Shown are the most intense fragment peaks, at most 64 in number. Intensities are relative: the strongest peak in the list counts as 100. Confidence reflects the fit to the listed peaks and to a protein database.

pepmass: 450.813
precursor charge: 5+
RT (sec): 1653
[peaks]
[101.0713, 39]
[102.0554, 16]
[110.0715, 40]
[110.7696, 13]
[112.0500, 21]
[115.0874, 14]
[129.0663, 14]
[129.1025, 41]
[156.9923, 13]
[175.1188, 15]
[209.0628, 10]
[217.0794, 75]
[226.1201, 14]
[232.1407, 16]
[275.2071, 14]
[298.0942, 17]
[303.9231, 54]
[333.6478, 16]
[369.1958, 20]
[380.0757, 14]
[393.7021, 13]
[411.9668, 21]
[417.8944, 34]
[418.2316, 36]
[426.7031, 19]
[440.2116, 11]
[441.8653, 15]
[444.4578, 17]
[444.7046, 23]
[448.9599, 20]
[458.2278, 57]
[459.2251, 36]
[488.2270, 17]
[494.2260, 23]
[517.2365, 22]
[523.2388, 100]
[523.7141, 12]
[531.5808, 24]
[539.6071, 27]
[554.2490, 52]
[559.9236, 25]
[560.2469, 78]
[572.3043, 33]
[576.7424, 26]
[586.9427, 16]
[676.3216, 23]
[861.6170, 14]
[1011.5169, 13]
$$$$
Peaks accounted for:
101.0713,immonium Q
102.0554,immonium E
110.0715,immonium H
175.1188,y1
232.1407,y2
333.6478,y5²⁺
369.1958,y3
440.2116,b4-H2O
458.2278,b4
494.2260,y12³⁺
523.2388,y13³⁺
676.3216,y11²⁺
First choice: KEEAPQSEGTRLEEC(+57.02)HHGR (prob. 90%)
Formula: C90H144N32O34S
Monoisotopic mass: 2249.0243 Da
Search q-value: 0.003
Measured neutral mass: 2249.029 Da
Residues whose order the peaks leave open: K1-A4, P5-Q6, G9-E14, C15-H16

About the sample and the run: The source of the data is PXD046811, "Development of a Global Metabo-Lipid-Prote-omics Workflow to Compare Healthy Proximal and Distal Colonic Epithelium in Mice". Material from Mus musculus was analysed. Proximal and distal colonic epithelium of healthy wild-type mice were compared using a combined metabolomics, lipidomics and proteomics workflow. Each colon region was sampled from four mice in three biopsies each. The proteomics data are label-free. Sample conditions: genotype: wild type; health: healthy. Digestion enzyme: trypsin. Fragmentation by HCD; spectra measured on Q Exactive HF-X.